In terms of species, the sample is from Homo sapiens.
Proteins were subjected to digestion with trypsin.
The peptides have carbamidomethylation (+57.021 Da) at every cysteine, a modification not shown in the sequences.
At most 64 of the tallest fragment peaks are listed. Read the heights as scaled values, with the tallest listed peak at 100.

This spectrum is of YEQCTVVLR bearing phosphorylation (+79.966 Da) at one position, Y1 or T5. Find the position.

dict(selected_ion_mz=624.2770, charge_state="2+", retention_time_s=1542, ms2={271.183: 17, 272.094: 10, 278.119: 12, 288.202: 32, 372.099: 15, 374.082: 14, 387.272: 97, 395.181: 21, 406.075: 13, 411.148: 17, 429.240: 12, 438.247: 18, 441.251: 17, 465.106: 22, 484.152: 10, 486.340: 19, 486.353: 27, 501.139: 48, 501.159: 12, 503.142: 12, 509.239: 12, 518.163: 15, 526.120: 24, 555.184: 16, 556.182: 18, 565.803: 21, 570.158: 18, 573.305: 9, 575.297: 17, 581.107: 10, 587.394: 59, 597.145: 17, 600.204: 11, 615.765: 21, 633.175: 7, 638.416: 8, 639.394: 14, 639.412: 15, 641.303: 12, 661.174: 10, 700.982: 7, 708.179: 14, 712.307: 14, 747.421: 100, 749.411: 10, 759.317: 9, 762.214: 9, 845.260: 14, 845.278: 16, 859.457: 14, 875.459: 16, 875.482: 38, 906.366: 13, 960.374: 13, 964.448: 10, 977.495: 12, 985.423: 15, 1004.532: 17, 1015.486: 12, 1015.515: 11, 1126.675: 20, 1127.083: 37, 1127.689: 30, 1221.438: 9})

Take b3 at 501.139, y5 at 587.394 and y6 at 747.421: this evidence fits Y1 and not T5. So it is Y1: Y[Phospho]EQCTVVLR.

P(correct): 0.99
Fragment assignments: y2 at 288.202, y3 at 387.272, y7-H2O++ at 429.240, y7++ at 438.247, y4 at 486.340, b3 at 501.139, precursor-H3PO4++ at 575.297, y5 at 587.394, precursor-NH3++ at 615.765, a4 at 633.175, b4 at 661.174, y6 at 747.421, b5 at 762.214, y7 at 875.482, y8 at 1004.532